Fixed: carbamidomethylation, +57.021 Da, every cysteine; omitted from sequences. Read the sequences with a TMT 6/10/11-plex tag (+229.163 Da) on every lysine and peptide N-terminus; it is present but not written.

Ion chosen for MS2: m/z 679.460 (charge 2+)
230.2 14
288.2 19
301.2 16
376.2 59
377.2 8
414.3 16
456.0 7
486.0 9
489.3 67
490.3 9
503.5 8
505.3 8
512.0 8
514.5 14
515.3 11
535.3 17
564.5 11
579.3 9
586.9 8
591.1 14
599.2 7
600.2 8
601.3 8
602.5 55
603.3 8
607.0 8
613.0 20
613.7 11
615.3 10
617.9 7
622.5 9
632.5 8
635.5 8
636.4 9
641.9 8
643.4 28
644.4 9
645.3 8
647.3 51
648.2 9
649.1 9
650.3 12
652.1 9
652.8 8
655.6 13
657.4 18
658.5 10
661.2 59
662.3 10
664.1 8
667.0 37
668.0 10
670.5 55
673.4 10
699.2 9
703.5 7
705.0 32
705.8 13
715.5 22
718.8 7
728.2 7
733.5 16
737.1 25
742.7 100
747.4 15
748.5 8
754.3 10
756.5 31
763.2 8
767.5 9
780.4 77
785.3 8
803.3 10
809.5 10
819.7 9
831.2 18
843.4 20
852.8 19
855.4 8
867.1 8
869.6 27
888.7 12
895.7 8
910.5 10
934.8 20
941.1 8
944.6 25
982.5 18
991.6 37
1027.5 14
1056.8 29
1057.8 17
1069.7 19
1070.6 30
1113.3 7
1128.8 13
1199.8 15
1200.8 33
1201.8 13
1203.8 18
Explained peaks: 376.2 = y1 +K; 489.3 = y2 +L; 602.5 = y3 +I; 715.5 = y4 +I; 843.4 = y5 +Q; 944.6 = y6 +T; 301.2 = b1 +A; 414.3 = b2 +L; 515.3 = b3 +T; 643.4 = b4 +Q; 756.5 = b5 +I; 869.6 = b6 +I; 982.5 = b7 +L; 670.5 = p-H2O 2+; 377.2 = y1 iso1; 490.3 = y2 iso1; 603.3 = y3 iso1; 644.4 = b4 iso1
Possible identities:
1) ALTQIILK (near certain, 99%)
Mods: only the fixed ones; Intensity explained: 27%; Backbone bonds with an ion: 7 of 7; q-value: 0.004; Source protein: Kynurenine formamidase (Afmid, M0RC77); Measured neutral mass: 1356.905 Da; Stretches of unproven order: none

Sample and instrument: Sample species: Rattus norvegicus. Experimental condition: strain: Han Wistar (RjHan:WI); time: 12 weeks on diet; diet: CDAA and CSAA animals mixed in one TMT plex. Cleaved with trypsin. Instrument = Orbitrap Fusion Lumos; fragmentation = CID. Low-resolution MS/MS; allow 0.5 m/z on fragment masses.